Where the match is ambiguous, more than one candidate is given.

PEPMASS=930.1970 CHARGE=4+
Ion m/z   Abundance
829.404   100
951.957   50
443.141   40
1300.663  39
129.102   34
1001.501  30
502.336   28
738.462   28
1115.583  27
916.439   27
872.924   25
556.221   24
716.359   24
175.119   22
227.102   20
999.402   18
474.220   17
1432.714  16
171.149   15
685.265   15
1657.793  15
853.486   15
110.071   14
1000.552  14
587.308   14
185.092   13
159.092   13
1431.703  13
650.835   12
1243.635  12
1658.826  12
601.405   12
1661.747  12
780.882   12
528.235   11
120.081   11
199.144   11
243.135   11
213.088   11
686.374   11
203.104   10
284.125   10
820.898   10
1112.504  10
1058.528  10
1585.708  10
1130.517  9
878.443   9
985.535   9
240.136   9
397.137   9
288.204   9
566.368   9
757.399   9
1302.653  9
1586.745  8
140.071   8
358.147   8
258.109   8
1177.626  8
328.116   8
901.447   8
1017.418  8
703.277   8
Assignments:
175.119 y1 +R
288.204 y2 +L
502.336 y4 +TL
601.405 y5 +V
738.462 y6 +H
853.486 y7 +D
1000.552 y8 +F
1115.583 y9 +D
1243.635 y10 +Q
1300.663 y11 +G
650.835 y11^2
1431.703 y12 +M
716.359 y12^2
780.882 y13^2 +E
1657.793 y14 +P
829.404 y14^2
872.924 y15^2 +S
916.439 y16^2 +S
951.957 y17^2 +A
1001.501 y18^2 +V
703.277 b6
1017.418 b8 +QW
1130.517 b9 +I
820.898 y14-17^2
213.088 b2-18
328.116 b3-18
443.141 b4-18
556.221 b5-18
685.265 b6-18
999.402 b8-18
1112.504 b9-18
1585.708 b13-18
203.104 a2
185.092 int SP
227.102 int PE
243.135 int LE
258.109 int EQ
474.220 int SEKE
110.071 H immonium
120.081 F immonium
159.092 W immonium
1432.714 y12 isotope
Proposed peptides: {"ETDDLEQWISEKELVASSPEMGQDFDHVTLLR": "99%"}
Formula: C161H249N41O58S; Calculated mass: 3716.7516 Da; Error: +2.0 ppm; From protein: Spectrin beta chain, erythrocytic (SPTB, P11277); Residues: 1698-1729; Protein's organism: Homo sapiens; Order not shown by the fragments: E1-E6, Q7-W8, S10-L14, T29-L30

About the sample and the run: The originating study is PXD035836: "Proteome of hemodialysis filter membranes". The sample was taken from Homo sapiens. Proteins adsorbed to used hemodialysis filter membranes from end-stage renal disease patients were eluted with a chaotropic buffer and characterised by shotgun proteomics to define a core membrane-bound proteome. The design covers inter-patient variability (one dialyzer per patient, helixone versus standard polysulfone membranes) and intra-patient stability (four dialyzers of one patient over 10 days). Experimental condition: material: hemodialysis membrane eluate; clinical group: end stage renal disease; treatment: hemodialysis; extract: chaotropic buffer elution; time: day 5; method: Orbitrap Exploris 480 with FAIMS. Proteins were proteolysed with trypsin. The technique used to fragment the peptides was HCD.